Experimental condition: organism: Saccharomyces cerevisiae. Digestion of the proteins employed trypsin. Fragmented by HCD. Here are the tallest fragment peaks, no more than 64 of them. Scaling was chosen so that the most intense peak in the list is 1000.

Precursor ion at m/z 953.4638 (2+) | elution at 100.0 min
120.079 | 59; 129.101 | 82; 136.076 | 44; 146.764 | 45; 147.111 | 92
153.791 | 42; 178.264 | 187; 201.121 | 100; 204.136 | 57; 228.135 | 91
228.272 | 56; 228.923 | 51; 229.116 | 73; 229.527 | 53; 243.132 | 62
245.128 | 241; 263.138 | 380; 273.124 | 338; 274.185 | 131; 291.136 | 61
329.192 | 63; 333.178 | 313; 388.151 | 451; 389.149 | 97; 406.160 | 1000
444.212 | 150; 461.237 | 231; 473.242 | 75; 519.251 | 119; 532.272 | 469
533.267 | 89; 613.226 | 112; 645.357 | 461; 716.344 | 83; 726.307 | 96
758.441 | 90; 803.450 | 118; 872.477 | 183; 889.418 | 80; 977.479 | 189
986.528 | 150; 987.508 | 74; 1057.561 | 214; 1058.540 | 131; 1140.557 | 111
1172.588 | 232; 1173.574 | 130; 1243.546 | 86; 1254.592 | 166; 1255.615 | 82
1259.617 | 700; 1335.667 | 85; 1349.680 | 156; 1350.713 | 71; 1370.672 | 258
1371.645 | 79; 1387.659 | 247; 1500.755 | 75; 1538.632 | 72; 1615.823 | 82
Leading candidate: (+42.01)-TFDLQSDANNILAQGEK
Assignment confidence: 80%
Could also be: none in contention
Neutral mass: 1904.913 Da
Peak labels:
120.079 | 59 <Imm-F>; 129.101 | 82 <y1-H2O>; 136.076 | 44 <unknown>; 146.764 | 45 <unknown>; 147.111 | 92 <y1>
153.791 | 42 <unknown>; 178.264 | 187 <unknown>; 201.121 | 100 <unknown>; 204.136 | 57 <unknown>; 228.135 | 91 <int. NI>
228.272 | 56 <unknown>; 228.923 | 51 <unknown>; 229.116 | 73 <int. DL>; 229.527 | 53 <unknown>; 243.132 | 62 <unknown>
245.128 | 241 <unknown>; 263.138 | 380 <a2>; 273.124 | 338 <b2-H2O>; 274.185 | 131 <unknown>; 291.136 | 61 <b2>
329.192 | 63 <unknown>; 333.178 | 313 <y3>; 388.151 | 451 <b3-H2O>; 389.149 | 97 <unknown>; 406.160 | 1000 <b3>
444.212 | 150 <y4-NH3>; 461.237 | 231 <y4>; 473.242 | 75 <unknown>; 519.251 | 119 <b4>; 532.272 | 469 <y5>
533.267 | 89 <unknown>; 613.226 | 112 <unknown>; 645.357 | 461 <y6>; 716.344 | 83 <unknown>; 726.307 | 96 <unknown>
758.441 | 90 <y7>; 803.450 | 118 <unknown>; 872.477 | 183 <y8>; 889.418 | 80 <unknown>; 977.479 | 189 <unknown>
986.528 | 150 <y9>; 987.508 | 74 <unknown>; 1057.561 | 214 <y10>; 1058.540 | 131 <unknown>; 1140.557 | 111 <unknown>
1172.588 | 232 <y11>; 1173.574 | 130 <unknown>; 1243.546 | 86 <b11-H2O>; 1254.592 | 166 <unknown>; 1255.615 | 82 <unknown>
1259.617 | 700 <y12>; 1335.667 | 85 <unknown>; 1349.680 | 156 <unknown>; 1350.713 | 71 <unknown>; 1370.672 | 258 <y13-NH3>
1371.645 | 79 <unknown>; 1387.659 | 247 <y13>; 1500.755 | 75 <y14>; 1538.632 | 72 <unknown>; 1615.823 | 82 <y15>